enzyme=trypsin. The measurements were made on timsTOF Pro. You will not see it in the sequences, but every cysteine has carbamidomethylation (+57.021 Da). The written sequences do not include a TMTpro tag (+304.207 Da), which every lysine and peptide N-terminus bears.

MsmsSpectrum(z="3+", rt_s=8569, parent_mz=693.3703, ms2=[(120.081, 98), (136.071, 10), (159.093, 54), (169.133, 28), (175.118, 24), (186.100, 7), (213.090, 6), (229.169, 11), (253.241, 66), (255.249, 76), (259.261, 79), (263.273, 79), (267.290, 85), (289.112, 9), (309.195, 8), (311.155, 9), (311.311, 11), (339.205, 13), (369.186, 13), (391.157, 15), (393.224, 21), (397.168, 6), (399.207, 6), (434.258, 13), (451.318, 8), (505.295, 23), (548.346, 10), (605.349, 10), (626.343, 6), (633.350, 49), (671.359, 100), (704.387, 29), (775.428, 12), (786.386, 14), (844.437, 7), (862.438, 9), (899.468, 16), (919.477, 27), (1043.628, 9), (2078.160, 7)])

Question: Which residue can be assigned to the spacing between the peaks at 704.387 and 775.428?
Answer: They sit 71.041 apart, and that matches alanine (A) (residue mass 71.037).

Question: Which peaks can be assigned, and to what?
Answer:
y1 175.118
y5 671.359
y6 786.386
y7 899.468
b1 434.258
b2 505.295
b3 633.350
b4 704.387
b5 775.428
b7 919.477
b6-H2O 844.437
a3 605.349
imm. F 120.081
imm. W 159.093

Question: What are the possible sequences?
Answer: EAQAASGFLLDPVWNR
Reliability: firm, 99%
Not ruled out: none in contention

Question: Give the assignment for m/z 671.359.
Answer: The ion at m/z 671.359 is y5, corresponding to the last 5 residues (PVWNR), charge 1+.